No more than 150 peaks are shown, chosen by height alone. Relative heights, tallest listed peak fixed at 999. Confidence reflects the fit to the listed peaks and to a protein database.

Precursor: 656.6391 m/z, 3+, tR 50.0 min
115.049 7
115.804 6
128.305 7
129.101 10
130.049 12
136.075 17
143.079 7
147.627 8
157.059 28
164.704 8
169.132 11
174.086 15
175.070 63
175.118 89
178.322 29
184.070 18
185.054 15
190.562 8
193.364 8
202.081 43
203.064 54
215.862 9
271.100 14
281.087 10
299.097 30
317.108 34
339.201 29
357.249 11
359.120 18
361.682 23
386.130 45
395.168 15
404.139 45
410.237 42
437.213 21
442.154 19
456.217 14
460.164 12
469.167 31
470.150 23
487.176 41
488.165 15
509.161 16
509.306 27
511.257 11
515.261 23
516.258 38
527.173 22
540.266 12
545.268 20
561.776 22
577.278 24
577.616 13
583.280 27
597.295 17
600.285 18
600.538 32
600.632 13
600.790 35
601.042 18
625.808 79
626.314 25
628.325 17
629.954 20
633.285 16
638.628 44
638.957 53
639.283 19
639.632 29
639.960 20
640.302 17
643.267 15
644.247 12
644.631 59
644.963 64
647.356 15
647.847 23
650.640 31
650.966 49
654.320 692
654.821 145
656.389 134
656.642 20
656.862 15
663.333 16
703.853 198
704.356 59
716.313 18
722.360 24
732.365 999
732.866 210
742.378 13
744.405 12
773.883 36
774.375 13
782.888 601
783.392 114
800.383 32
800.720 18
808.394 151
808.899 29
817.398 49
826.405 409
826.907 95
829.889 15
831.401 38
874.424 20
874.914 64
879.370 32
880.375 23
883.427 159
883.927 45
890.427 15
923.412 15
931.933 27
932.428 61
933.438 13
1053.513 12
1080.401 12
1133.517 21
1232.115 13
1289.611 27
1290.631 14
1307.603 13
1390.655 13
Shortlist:
#1 DSNSTGVGGATALDREFDR (secure, 99%)
Modifications: none | Molecular formula: C79H126N26O33 | Matched intensity: 71% | Bond coverage: 13 of 18 | Stretches of unproven order: D1-S2, A12-D14, R15-E16, F17-D18
Explained peaks:
* 115.049 = internal GG
* 174.086 = internal SN-CO
* 175.070 = a2
* 175.118 = y1
* 184.070 = internal SN-H2O
* 185.054 = b2-H2O
* 202.081 = internal SN
* 203.064 = b2
* 299.097 = b3-H2O
* 317.108 = b3
* 361.682 = y5++
* 386.130 = b4-H2O
* 404.139 = b4
* 437.213 = y3
* 487.176 = b5-H2O
* 488.165 = b5-NH3
* 511.257 = y8++
* 561.776 = y9++
* 597.295 = y10++
* 625.808 = y11++
* 626.314 = y11++ 13C
* 643.267 = b7-H2O
* 644.247 = b7-NH3
* 650.640 = parent-H2O+++
* 650.966 = parent-NH3+++
* 654.320 = y12++
* 654.821 = y12++ 13C
* 656.642 = parent+++
* 703.853 = y13++
* 704.356 = y13++ 13C
* 722.360 = y5
* 732.365 = y14++
* 732.866 = y14++ 13C
* 773.883 = y15-H2O++
* 782.888 = y15++
* 783.392 = y15++ 13C
* 817.398 = y16-H2O++
* 826.405 = y16++
* 826.907 = y16++ 13C
* 874.424 = y17-H2O++
* 874.914 = y17-NH3++
* 883.427 = y17++
* 883.927 = y17++ 13C
* 1289.611 = y12-H2O

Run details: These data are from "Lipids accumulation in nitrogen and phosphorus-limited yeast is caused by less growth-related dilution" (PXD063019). Species in the dataset: Yarrowia lipolytica and Rhodotorula toruloides. Sample conditions: strain: IFO0880; material: cells; method: label-free data-dependent acquisition, Orbitrap Fusion Lumos. Proteolytic enzyme: trypsin. Fragmentation used: HCD.